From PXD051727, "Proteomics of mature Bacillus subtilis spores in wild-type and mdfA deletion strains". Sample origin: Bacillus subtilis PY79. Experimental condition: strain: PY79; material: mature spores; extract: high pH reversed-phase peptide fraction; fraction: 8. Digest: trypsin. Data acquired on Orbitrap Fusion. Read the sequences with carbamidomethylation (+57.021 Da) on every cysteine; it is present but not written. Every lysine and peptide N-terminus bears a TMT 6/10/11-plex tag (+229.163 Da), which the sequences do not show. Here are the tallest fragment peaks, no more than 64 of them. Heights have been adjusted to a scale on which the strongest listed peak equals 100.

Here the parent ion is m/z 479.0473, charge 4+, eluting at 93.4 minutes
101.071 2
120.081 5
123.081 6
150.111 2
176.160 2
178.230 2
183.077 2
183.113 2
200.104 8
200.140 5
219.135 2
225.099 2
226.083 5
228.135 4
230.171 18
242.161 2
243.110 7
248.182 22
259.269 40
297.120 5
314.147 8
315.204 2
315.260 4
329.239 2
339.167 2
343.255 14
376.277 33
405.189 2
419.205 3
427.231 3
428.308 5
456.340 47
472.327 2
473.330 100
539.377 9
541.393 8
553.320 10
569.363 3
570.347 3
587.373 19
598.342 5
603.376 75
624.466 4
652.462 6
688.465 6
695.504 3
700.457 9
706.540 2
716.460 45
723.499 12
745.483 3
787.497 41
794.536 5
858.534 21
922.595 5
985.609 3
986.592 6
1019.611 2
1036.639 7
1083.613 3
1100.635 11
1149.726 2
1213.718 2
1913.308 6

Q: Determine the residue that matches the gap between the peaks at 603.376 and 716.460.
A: Here the gap is 113.084, a match for leucine or isoleucine (L/I) with its residue mass of 113.084.

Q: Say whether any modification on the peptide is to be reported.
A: Yes. Modification entry: oxidation on M3.

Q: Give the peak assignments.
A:
376.277 → y1
473.330 → y2
587.373 → y3
700.457 → y4
343.255 → b1
456.340 → b2
603.376 → b3
716.460 → b4
787.497 → b5
858.534 → b6
986.592 → b7
1100.635 → b8
1213.718 → b9
569.363 → y3-H2O
570.347 → y3-NH3
539.377 → b3-CH4SO
652.462 → b4-CH4SO
723.499 → b5-CH4SO
794.536 → b6-CH4SO
922.595 → b7-CH4SO
1036.639 → b8-CH4SO
1083.613 → b8-NH3
1149.726 → b9-CH4SO
315.260 → a1
688.465 → a4
200.104 → internal-AQ
200.140 → internal-NI-CO
228.135 → internal-NI
243.110 → internal-QN
314.147 → internal-AQN
427.231 → internal-AQNI
101.071 → Q immonium
230.171 → whole tag

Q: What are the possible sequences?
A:
1) ILM[Oxidation]LAAQNILNPK: 99%

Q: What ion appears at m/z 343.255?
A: The peak at m/z 343.255 is assigned to b1, which represents the first residue (I), charge 1+.

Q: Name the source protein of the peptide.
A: DNA-directed RNA polymerase subunit beta' (rpoC, P37871), residues 471 to 483.